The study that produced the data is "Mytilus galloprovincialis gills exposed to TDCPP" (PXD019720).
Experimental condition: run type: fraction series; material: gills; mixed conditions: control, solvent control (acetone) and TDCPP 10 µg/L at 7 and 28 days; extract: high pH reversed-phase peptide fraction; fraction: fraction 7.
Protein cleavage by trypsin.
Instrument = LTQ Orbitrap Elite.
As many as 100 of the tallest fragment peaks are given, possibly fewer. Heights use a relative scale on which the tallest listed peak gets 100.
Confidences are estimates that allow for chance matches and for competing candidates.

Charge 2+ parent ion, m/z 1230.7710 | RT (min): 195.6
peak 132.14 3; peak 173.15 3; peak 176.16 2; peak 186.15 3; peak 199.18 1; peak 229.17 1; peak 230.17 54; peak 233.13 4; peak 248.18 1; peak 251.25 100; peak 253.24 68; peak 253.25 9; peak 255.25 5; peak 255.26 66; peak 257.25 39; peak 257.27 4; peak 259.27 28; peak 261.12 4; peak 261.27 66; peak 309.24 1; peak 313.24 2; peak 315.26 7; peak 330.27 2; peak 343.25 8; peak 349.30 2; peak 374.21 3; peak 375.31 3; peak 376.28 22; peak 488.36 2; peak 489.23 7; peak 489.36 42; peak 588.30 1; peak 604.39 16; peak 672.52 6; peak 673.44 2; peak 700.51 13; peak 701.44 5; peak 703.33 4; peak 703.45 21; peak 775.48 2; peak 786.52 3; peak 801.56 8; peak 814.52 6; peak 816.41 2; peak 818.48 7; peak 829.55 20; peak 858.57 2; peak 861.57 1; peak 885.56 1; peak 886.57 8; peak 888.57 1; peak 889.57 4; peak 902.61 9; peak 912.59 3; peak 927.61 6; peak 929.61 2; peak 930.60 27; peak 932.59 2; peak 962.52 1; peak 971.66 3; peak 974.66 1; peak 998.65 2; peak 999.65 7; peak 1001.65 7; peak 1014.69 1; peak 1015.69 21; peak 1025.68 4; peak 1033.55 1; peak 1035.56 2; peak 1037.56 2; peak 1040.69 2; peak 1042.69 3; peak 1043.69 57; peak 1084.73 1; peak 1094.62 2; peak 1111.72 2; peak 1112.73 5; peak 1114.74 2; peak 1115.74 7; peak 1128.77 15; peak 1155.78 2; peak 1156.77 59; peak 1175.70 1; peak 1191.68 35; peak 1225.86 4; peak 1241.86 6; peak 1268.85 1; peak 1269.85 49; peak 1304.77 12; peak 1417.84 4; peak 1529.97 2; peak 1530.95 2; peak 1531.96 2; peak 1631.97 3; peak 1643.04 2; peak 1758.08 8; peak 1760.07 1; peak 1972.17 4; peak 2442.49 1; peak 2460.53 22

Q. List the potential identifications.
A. [TMT6plex]-IK[TMT6plex]ETLILPYLDVDLK[TMT6plex]
ID confidence: 99%
Could also be: none close

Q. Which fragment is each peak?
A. 376.28 = y1; 489.36 = y2; 604.39 = y3; 703.45 = y4; 818.48 = y5; 1094.62 = y7; 1191.68 = y8; 1304.77 = y9; 1417.84 = y10; 1530.95 = y11; 1631.97 = y12; 343.25 = b1; 700.51 = b2; 829.55 = b3; 930.60 = b4; 1043.69 = b5; 1156.77 = b6; 1269.85 = b7; 1529.97 = b9; 1643.04 = b10; 1758.08 = b11; 1972.17 = b13; 912.59 = b4-H2O; 1025.68 = b5-H2O; 315.26 = a1; 672.52 = a2; 801.56 = a3; 902.61 = a4; 1015.69 = a5; 1128.77 = a6; 1241.86 = a7; 2460.53 = p; 374.21 = internal LPY; 489.23 = internal PYLD; 588.30 = internal PYLDV; 701.44 = internal K[TMT6plex]ETL; 703.33 = internal PYLDVD; 230.17 = whole tag; 1531.96 = y11 isotope

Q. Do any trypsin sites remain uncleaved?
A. 1; cleavage was missed after K2.

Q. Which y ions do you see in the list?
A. y1, y2, y3, y4, y5, y7, y8, y9, y10, y11 and y12.

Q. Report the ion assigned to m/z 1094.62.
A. m/z 1094.62 is due to y7, that is, the last 7 residues (YLDVDLK), charge 1+.